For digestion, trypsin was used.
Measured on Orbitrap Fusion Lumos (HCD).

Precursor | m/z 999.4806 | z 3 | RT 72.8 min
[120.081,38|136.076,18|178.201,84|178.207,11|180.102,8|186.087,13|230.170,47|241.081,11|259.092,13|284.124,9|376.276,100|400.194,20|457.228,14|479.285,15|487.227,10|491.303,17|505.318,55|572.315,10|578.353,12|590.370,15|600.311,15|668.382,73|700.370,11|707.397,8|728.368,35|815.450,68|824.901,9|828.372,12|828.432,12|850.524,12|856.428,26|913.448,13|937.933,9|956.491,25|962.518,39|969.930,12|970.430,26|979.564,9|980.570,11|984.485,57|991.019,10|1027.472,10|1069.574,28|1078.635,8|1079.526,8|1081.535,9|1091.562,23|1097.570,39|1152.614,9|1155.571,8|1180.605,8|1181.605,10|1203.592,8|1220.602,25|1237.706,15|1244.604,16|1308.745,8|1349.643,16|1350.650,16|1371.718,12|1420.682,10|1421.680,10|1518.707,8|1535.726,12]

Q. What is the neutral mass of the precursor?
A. 2995.420 Da, calculated as (m/z − 1.00728) × 3.

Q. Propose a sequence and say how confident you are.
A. RQDSLQQGALM[Oxidation]FANAEEEFFYEK[TMT6plex] [near certain, 99%]

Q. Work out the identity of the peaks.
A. 120.08 -> imm(F), 136.08 -> imm(Y), 186.09 -> internal QG, 230.17 -> whole tag, 241.08 -> internal EE-H2O, 259.09 -> internal EE, 376.28 -> y1, 400.19 -> b3, 457.23 -> b8++, 487.23 -> b4, 505.32 -> y2, 572.32 -> a5, 600.31 -> b5, 668.38 -> y3, 700.37 -> a6, 728.37 -> b6, 815.45 -> y4, 828.43 -> a7, 856.43 -> b7, 913.45 -> b8, 956.49 -> a9, 962.52 -> y5, 984.49 -> b9, 1069.57 -> a10, 1091.56 -> y6, 1097.57 -> b10, 1180.61 -> b11-CH4SO, 1181.61 -> b11-CH4SO 13C, 1220.60 -> y7, 1244.60 -> b11, 1349.64 -> y8, 1350.65 -> y8 13C, 1420.68 -> y9, 1421.68 -> y9 13C